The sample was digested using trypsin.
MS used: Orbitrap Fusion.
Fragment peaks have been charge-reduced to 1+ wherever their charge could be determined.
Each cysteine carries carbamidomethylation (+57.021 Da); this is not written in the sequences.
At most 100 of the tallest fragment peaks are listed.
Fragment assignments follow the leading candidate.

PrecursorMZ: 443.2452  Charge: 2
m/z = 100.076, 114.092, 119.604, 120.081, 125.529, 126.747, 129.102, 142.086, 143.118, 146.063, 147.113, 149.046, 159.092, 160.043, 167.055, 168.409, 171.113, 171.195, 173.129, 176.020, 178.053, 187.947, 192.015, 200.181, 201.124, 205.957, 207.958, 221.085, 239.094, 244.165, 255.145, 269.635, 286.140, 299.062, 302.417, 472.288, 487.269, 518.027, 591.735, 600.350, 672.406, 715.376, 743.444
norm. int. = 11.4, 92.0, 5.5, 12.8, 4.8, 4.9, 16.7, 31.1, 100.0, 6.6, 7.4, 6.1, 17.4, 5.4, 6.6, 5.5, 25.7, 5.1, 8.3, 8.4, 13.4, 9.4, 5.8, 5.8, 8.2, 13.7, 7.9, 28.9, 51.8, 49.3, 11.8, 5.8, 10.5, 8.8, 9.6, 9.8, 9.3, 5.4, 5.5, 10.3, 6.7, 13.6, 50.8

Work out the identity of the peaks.
y_1 at 147.113; y_2 at 244.165; y_4 at 487.269; y_5 at 600.350; y_6 at 715.376; b_2 at 171.113; b_3 at 286.140; y_1-H2O at 129.102; a_2 at 143.118; immonium W at 159.092

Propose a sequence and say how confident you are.
1. GLDLGWPK 98%

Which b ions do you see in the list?
b2 and b3.

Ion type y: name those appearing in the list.
y1, y2, y4, y5 and y6.

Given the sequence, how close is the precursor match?
A theoretical m/z of 443.2451 puts the error at +0.3 ppm.